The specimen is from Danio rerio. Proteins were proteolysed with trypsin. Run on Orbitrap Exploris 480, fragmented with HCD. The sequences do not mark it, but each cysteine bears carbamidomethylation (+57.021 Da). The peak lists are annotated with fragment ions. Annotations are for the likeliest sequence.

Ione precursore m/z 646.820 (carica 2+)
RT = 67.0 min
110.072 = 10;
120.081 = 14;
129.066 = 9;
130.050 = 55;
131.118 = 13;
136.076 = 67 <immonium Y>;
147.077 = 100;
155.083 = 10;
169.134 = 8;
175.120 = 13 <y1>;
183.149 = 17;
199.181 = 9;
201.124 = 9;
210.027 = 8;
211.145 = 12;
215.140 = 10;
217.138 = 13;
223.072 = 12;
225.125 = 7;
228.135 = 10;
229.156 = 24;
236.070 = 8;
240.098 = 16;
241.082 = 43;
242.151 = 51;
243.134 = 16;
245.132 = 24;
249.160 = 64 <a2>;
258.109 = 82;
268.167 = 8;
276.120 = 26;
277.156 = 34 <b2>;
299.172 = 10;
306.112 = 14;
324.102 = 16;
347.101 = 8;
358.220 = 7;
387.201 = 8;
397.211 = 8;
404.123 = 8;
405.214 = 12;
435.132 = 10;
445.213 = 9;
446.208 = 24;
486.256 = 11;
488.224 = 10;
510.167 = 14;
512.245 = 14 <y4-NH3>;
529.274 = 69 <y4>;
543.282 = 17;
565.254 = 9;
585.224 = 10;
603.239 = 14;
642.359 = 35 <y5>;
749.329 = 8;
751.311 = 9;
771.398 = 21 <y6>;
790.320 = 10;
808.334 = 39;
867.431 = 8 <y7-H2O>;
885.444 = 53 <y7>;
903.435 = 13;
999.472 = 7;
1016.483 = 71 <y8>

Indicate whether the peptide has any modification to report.
No.

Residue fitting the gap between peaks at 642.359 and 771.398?
Between the peaks lies a gap of 129.039, matching glutamate (E), for which the residue mass is 129.043.

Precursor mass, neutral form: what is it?
First m/z − 1.00728, then × 2: 1291.625 Da.

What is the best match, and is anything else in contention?
YLMNELPQER 99%

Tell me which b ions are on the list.
b2.